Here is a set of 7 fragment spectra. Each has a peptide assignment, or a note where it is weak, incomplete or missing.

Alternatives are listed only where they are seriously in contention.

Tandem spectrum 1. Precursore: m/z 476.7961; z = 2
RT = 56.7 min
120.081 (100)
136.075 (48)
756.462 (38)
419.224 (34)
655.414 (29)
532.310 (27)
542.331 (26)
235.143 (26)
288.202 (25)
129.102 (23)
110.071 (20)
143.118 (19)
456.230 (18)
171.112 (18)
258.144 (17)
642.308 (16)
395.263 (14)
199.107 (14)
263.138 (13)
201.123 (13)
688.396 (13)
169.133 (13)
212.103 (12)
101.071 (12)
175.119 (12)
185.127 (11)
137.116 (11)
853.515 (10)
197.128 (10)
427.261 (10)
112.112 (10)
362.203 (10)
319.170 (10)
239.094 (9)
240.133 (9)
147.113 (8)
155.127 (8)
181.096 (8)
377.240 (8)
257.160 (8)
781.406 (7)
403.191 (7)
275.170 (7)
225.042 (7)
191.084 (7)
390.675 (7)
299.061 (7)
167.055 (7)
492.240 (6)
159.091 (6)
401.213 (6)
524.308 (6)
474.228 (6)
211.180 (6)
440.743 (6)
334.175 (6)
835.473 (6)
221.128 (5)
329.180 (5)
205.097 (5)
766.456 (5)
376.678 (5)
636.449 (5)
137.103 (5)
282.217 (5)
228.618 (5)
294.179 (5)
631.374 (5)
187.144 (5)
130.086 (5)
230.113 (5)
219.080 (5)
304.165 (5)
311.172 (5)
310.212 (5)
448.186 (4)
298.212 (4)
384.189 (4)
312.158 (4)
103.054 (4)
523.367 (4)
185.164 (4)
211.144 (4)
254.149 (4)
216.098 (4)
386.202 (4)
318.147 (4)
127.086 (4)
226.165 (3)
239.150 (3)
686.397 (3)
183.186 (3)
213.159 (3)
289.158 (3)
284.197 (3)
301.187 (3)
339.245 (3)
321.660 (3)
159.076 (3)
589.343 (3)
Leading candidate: VPTIFPLR[Label:13C(6)15N(4)], 0.99
Error: -0.5 ppm | Protein: THAP domain-containing protein 11 (THAP11, Q96EK4)
Marked peaks: 120.08 immonium F; 169.13 a2; 185.13 y1; 197.13 b2; 298.21 y2; 395.26 y3; 427.26 y7^2; 542.33 y4; 655.41 y5; 756.46 y6; 853.52 y7

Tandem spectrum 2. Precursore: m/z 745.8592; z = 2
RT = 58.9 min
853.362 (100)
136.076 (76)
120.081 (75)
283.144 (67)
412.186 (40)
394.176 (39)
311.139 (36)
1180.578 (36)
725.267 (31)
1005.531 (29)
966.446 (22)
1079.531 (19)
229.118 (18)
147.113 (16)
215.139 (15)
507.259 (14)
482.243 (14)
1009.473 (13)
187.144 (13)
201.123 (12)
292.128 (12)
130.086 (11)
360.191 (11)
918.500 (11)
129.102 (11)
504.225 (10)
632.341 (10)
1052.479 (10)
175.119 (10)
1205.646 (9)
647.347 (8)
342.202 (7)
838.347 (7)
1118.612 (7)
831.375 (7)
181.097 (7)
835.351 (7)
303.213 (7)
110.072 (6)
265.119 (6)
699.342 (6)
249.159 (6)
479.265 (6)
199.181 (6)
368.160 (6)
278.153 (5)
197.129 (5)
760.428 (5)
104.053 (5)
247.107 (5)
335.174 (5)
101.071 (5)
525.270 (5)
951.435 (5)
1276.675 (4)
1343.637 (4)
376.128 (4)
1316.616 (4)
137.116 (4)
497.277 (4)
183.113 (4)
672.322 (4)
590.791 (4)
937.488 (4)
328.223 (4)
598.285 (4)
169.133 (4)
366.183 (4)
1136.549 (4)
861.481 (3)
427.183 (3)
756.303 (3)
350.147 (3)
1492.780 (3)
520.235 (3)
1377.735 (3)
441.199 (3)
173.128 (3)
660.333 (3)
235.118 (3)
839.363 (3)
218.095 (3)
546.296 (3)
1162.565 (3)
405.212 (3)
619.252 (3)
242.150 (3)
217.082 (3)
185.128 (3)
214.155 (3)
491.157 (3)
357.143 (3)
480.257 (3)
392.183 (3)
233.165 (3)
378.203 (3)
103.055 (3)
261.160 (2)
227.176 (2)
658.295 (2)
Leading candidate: FYTLIPHDFGMK, carrying a sodium ion in place of a proton (+21.982 Da) at an undetermined site, 0.90
Protein: Poly [ADP-ribose] polymerase 1 (PARP1, P09874)
Marked peaks: 104.05 immonium M; 110.07 immonium H; 120.08 immonium F; 129.10 y1-H2O; 130.09 y1-NH3; 136.08 immonium Y; 147.11 y1; 187.14 internal TL-CO; 197.13 internal TL-H2O; 199.18 internal LI-CO; 215.14 internal TL; 227.18 internal LI; 235.12 internal PH; 247.11 internal YT-H2O; 265.12 internal YT; 278.15 y2; 283.14 a2; 311.14 b2; 328.22 internal TLI; 335.17 y3; 360.19 internal YTL-H2O; 378.20 internal YTL; 394.18 b3-H2O; 412.19 b3; 427.18 y7^2; 482.24 y4; 497.28 a4; 507.26 b4-H2O; 525.27 b4; 590.79 y10^2; 598.29 b10-H2O^2; 619.25 y5; 672.32 y11^2; 756.30 y6; 835.35 y7-H2O; 853.36 y7; 966.45 y8; 1009.47 b8; 1079.53 y9; 1162.57 y10-H2O; 1180.58 y10; 1343.64 y11

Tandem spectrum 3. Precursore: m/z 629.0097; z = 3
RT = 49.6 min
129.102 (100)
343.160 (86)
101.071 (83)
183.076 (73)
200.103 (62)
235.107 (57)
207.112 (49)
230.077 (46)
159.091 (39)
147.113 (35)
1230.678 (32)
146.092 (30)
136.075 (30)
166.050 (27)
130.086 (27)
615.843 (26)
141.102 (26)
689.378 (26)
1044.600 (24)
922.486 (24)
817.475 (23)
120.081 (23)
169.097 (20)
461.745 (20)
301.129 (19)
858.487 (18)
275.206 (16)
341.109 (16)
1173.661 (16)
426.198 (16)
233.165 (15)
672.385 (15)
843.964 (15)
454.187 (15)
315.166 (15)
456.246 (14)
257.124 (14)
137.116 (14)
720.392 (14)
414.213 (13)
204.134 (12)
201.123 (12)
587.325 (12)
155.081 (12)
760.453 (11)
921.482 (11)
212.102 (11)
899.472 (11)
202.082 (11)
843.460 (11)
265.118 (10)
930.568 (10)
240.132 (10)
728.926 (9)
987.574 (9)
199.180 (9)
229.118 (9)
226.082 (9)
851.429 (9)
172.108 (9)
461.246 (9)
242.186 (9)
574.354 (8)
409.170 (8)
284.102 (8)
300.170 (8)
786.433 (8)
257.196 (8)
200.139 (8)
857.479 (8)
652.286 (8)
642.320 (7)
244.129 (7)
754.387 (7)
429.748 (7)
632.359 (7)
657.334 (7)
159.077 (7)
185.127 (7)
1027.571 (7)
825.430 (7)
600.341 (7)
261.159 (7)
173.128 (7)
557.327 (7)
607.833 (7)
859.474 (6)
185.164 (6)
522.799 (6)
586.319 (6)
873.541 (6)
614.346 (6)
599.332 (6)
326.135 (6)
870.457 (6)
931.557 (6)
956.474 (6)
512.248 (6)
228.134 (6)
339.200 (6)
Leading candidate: AQNDLIWNIKDE[Carbamidomethyl]LKK, 0.65
Marked peaks: 101.07 immonium Q; 129.10 y1-H2O; 130.09 y1-NH3; 147.11 y1; 159.09 immonium W; 172.11 a2; 183.08 b2-NH3; 200.10 b2; 257.20 y2-H2O; 275.21 y2; 343.16 internal NDL; 414.21 internal IWN; 456.25 internal NDLI; 522.80 y8^2; 557.33 y4-NH3; 574.35 y4; 615.84 y9^2; 672.39 y10^2; 689.38 y5; 728.93 y11^2; 786.43 y12^2; 817.48 y6; 843.46 y13^2; 843.96 y13^2 iso1; 1027.57 y8-NH3; 1044.60 y8; 1230.68 y9

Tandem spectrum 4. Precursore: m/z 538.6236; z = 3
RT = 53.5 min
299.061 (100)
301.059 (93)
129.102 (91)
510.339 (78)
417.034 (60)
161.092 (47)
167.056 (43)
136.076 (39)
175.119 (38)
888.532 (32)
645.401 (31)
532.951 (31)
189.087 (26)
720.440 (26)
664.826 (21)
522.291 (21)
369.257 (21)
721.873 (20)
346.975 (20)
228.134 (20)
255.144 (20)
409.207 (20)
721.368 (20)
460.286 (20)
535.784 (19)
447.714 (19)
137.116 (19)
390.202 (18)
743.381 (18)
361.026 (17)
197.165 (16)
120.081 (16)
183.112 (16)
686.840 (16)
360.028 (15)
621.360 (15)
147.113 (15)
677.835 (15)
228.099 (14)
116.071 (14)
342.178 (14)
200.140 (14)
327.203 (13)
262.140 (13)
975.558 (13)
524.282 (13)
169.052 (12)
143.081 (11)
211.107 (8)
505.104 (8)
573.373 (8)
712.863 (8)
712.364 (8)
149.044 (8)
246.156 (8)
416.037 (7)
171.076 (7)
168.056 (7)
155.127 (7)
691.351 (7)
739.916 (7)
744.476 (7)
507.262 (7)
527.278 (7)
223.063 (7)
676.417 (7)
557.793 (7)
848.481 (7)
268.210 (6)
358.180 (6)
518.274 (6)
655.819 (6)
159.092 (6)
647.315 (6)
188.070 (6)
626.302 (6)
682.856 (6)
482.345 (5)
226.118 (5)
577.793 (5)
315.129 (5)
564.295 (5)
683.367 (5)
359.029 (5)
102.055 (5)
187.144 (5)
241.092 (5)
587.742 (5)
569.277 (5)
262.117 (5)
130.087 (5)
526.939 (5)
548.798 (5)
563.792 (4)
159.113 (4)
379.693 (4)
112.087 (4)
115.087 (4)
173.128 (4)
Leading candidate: KIEEIKDFLLTAR + a calcium ion in place of two protons (+37.947 Da) (site open), 0.40
Marked peaks: 102.06 immonium E; 112.09 immonium R-NH3; 120.08 immonium F; 175.12 y1; 246.16 y2; 447.71 b7^2; 460.29 y4; 532.95 p-NH3^3; 548.80 y9-H2O^2; 557.79 y9^2; 569.28 b9-NH3^2; 573.37 y5; 577.79 b9^2; 677.84 y11-H2O^2; 686.84 y11^2; 720.44 y6; 743.38 y12^2

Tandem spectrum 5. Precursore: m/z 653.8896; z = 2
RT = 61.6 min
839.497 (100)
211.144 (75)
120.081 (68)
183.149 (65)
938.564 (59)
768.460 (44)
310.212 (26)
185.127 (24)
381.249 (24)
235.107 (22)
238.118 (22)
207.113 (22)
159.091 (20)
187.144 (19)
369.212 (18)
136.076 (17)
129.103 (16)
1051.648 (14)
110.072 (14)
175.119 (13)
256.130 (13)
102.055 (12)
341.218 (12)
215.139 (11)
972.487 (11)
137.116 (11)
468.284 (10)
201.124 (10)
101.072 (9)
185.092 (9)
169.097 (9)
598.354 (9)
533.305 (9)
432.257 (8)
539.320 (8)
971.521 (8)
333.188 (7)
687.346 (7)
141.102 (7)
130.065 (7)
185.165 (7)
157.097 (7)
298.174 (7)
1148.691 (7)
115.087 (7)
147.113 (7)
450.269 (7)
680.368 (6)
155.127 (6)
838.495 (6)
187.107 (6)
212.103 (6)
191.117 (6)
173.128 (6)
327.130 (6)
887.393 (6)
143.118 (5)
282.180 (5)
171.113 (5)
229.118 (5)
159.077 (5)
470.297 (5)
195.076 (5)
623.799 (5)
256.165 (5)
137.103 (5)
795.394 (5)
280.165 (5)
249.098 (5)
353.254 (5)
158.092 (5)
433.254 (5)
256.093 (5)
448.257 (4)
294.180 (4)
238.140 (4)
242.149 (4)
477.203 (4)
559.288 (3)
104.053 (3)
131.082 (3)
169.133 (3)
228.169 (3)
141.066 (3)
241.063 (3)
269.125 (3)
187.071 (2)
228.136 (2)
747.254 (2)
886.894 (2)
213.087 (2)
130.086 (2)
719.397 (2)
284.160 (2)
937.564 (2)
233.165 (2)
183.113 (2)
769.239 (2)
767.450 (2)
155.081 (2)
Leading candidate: ASPLVAIGQTLAR[Label:13C(6)15N(4)], 0.99
Error: +0.2 ppm | Protein: Ribosome biogenesis protein SLX9 homolog (SLX9, Q9NSI2)
Marked peaks: 101.07 immonium Q; 131.08 a2; 141.07 b2-H2O; 159.08 b2; 185.13 y1; 228.14 a3; 238.12 b3-H2O; 242.15 internal AIG; 256.13 b3; 256.17 y2; 280.17 internal SPL-H2O; 298.17 internal SPL; 310.21 internal PLV; 341.22 a4; 369.21 b4; 381.25 internal PLVA; 450.27 b5-H2O; 468.28 b5; 470.30 y4; 539.32 b6; 598.35 y5; 768.46 y7; 839.50 y8; 938.56 y9; 1051.65 y10; 1148.69 y11

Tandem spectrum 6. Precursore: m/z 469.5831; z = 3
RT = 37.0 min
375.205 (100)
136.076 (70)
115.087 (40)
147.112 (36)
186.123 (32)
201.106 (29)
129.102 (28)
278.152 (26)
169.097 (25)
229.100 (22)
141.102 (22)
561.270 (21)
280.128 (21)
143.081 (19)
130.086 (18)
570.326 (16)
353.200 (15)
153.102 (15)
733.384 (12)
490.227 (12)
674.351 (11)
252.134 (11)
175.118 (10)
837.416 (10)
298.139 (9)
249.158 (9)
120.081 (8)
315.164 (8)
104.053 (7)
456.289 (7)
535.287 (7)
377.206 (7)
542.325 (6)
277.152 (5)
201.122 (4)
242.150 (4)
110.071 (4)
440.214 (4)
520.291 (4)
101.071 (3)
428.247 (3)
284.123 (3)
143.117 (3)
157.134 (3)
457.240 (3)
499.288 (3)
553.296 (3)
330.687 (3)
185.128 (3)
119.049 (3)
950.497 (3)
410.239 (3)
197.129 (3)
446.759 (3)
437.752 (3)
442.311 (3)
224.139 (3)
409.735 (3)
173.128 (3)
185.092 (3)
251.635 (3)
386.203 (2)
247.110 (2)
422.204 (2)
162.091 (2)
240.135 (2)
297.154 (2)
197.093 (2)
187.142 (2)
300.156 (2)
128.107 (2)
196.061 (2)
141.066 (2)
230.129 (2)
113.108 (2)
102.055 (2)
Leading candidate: AAE[Carbamidomethyl]KLYLADPMK, 0.40; or AAEK[Carbamidomethyl]LYLADPMK, 0.25; or [Carbamidomethyl]-AAEKLYLADPMK, 0.10
Marked peaks, assuming the first: 104.05 immonium M; 115.09 a2; 129.10 y1-H2O; 130.09 y1-NH3; 136.08 immonium Y; 143.08 b2; 147.11 y1; 157.13 internal LA-CO; 185.13 internal LA; 201.11 internal PM-CO; 229.10 internal PM; 277.15 b5-NH3^2; 278.15 y2; 284.12 internal ADP; 297.15 internal E[Carbamidomethyl]K-H2O; 300.16 internal LAD; 315.16 internal E[Carbamidomethyl]K; 375.21 y3; 386.20 internal AE[Carbamidomethyl]K; 410.24 internal E[Carbamidomethyl]KL-H2O; 428.25 internal E[Carbamidomethyl]KL; 440.21 b4-NH3; 457.24 b4; 490.23 y4; 499.29 internal AE[Carbamidomethyl]KL; 542.33 a5; 553.30 b5-NH3; 561.27 y5; 570.33 b5; 674.35 y6; 733.38 b6; 837.42 y7; 950.50 y8

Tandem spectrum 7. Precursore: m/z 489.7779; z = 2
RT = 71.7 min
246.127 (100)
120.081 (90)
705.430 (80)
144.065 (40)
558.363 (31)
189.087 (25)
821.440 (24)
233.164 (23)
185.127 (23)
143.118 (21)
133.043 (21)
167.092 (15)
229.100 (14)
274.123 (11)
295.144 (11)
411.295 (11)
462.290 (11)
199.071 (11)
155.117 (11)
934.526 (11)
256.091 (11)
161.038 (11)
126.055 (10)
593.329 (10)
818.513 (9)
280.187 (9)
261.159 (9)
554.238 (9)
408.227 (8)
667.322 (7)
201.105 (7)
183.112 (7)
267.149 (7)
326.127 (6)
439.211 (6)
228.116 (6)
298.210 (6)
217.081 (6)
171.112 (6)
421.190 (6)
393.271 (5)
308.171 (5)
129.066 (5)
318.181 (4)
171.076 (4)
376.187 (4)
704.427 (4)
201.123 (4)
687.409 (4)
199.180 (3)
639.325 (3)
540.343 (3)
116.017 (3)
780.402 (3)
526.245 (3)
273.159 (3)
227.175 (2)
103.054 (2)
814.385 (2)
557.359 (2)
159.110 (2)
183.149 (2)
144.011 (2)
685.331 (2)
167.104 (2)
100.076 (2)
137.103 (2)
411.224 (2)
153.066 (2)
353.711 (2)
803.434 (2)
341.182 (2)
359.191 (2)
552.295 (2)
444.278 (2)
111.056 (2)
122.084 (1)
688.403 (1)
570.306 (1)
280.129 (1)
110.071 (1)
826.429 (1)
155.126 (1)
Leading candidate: C[Carbamidomethyl]LFFLLR[Label:13C(6)15N(4)], 0.99
Error: +1.7 ppm | Protein: WD repeat-containing protein 3 (WDR3, Q9UNX4)
Marked peaks: 120.08 immonium F; 133.04 a1; 185.13 y1; 199.18 internal LL-CO; 227.18 internal LL; 233.16 internal LF-CO; 246.13 a2; 261.16 internal LF; 267.15 internal FF-CO; 274.12 b2; 295.14 internal FF; 298.21 y2; 408.23 internal LFF; 411.30 y3; 421.19 b3; 558.36 y4; 688.40 y5-NH3; 705.43 y5; 818.51 y6

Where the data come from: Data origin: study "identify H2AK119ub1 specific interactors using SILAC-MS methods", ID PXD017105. Organism of origin: Homo sapiens. The study seeks nuclear proteins that bind specifically to nucleosomes carrying H2A lysine 119 monoubiquitination. Immobilised unmodified H2A or H2AK119ub1 mononucleosomes were incubated with SILAC light or heavy 293T nuclear extracts, and the pull-downs were combined and analysed in forward and label-swapped reverse experiments, each in duplicate. Sample details: strain: HEK293T; material: nuclear extract pull-down; extract: mononucleosome pull-down, in-gel digest; bait: H2AK119ub1 mononucleosome and unmodified H2A mononucleosome mixed. Digestion protease: trypsin. The instrument in this experiment was Q Exactive; ions were fragmented by HCD.